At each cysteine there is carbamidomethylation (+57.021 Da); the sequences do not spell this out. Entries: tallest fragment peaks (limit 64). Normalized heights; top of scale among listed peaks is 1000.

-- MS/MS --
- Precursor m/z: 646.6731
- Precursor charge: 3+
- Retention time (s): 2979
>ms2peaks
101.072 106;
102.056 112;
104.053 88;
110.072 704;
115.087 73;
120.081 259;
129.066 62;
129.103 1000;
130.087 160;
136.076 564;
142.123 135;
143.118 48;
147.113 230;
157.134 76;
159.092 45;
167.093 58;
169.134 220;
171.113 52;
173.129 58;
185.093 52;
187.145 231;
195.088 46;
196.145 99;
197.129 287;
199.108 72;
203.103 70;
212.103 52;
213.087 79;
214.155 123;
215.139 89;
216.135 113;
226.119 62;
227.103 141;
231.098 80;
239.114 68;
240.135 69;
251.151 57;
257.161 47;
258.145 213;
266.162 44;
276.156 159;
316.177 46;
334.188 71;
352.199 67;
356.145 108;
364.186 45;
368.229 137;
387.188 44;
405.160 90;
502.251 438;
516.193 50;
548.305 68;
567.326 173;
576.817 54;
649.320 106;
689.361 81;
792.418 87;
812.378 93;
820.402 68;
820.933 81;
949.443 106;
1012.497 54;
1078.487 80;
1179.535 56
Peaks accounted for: [(147.113, "y1"), (276.156, "y2"), (203.103, "y3 2+"), (502.251, "y4"), (649.320, "y5"), (812.378, "y6"), (1012.497, "y8"), (216.135, "b2"), (567.326, "b5"), (129.103, "y1-H2O"), (130.087, "y1-NH3"), (258.145, "y2-H2O"), (387.188, "y3-H2O"), (199.108, "b2-NH3"), (169.134, "PV-CO internal"), (187.145, "IT-CO internal"), (197.129, "PV internal"), (215.139, "IT internal"), (227.103, "PE internal"), (239.114, "TH internal"), (334.188, "HPV internal"), (352.199, "ITH internal"), (356.145, "PEE internal"), (364.186, "YSL internal"), (102.056, "imm E"), (110.072, "imm H"), (120.081, "imm F"), (136.076, "imm Y")]
Call: SKITHPVYSLYFPEEK [99%]
Monoisotopic mass: 1936.9935 Da
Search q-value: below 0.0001
Precursor neutral mass: 1936.997 Da
Stretches of unproven order: S1-K2, I3-H5, P6-Y8, S9-L10

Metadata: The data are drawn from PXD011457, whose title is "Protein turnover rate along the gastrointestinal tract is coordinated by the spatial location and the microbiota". Organism(s): Mus musculus. Experimental condition: fraction: SAX fraction pH 3. Proteolysis was carried out with trypsin. These are HCD spectra.